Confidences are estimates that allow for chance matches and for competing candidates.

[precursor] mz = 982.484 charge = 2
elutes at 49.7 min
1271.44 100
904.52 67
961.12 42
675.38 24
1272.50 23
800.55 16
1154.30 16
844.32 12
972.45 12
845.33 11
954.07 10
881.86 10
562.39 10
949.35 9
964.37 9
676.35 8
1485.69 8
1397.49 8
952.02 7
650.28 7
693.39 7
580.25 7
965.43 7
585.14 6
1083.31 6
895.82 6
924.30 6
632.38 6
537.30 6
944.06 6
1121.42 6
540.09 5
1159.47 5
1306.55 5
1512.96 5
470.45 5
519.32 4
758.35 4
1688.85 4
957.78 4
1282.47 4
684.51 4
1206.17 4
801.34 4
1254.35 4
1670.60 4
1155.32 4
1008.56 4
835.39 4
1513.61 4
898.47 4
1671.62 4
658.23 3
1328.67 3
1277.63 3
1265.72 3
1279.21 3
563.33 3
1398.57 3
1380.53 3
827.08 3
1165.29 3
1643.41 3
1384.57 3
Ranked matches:
* [+43.0058]-IHGQTIPSDGDIFTYTR | good, 90%
Modified residues: carbamylation on the N-terminus
Chemical formula: C86H130N24O29
Monoisotopic mass: 1962.9436 Da
Explained intensity: 49%
Backbone bonds with an ion: 8 of 16
Protein match: Aldehyde dehydrogenase 1A1 (Aldh1a1, P24549)
Residues: 140-156
Residues whose order the peaks leave open: H2-Q4, P7-D9, G10-D11, F13-Y15, T16-R17
Ions assigned: 1271.44 = y11; 904.52 = y16 2+; 675.38 = b6-H2O; 1272.50 = y11 13C; 800.55 = y6; 972.45 = y8; 562.39 = b5-H2O; 964.37 = a9; 1485.69 = y13; 693.39 = b6; 580.25 = b5; 1688.85 = b15; 898.47 = y7-NH3; 1277.63 = b12; 1384.57 = y12

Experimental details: The material is from Mus musculus. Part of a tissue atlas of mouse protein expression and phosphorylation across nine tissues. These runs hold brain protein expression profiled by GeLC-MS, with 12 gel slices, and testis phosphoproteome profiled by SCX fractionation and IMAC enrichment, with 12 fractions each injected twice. Conditions of this sample: run type: fraction series; material: testis; extract: phosphopeptides, SCX-IMAC enrichment; fraction: 6. Protein digestion was performed with trypsin. Which instrument and fragmentation? LTQ Orbitrap and CID. Low-resolution MS/MS; allow 0.5 m/z on fragment masses.